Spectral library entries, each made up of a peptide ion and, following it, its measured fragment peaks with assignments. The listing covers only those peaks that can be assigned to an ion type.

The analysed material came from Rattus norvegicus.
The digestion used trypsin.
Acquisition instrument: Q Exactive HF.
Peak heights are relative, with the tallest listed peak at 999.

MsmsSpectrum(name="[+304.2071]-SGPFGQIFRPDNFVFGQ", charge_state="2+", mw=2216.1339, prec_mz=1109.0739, moz=[120.081,147.076,204.098,305.214,392.246,449.267,693.389,878.468,991.553,1079.526,1138.618,1226.594,1277.698,1294.723,1339.679,1506.802,1524.758,1620.844,1739.917,1767.912,1825.902,1838.986,1866.981,1986.055,2014.050,2071.070,2217.138], h=[48,40,38,49,115,63,53,104,74,42,44,52,72,87,40,327,65,106,140,203,106,134,232,43,141,88,999], annotation=["Imm-F","y1","y2","intact tag","b1","b2","b4","b6","b7","y9","b8","y10","b9-NH3","b9","y11","b11","y13","b12","a13","b13","y16","a14","b14","a15","b15","b16","prec"])
Match confidence: 0.99

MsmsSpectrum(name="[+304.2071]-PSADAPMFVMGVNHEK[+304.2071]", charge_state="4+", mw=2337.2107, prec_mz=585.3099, moz=[110.071,120.081,305.215,376.171,451.320,580.365,675.363,718.406,746.400,815.458,831.467,843.453,987.555,1118.593], h=[692,582,224,310,999,448,750,225,776,197,600,270,617,830], annotation=["Imm-H","Imm-F","intact tag","internal PMF","y1","y2","b4","a5","b5","a6","y4","b6","y6","y7"])
Match confidence: 0.99

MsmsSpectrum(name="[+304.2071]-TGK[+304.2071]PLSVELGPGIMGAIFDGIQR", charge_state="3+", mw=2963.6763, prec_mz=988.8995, moz=[175.119,473.283,735.379,848.462,867.590,895.585,919.498,976.521,1077.727,1105.722,1107.561,1192.754,1220.645,1263.828,1273.812,1277.667,1291.823,1374.717,1392.871,1420.865,1431.739,1505.954,1533.949,1544.825,1590.970,1673.865,1745.044,1858.129,2070.105,2964.682], h=[87,724,128,106,61,289,69,333,71,186,393,296,71,117,67,97,280,411,147,999,418,84,480,177,549,110,260,141,79,807], annotation=["y1","y4","y6","y7","a3","b3","y8","y9","a5","b5","y10","b6","y11","a7","b7-H2O","y12","b7","y13","a8","b8","y14","a9","b9","y15","b10","y16","b12","b13","y20","prec"])
Match confidence: 0.99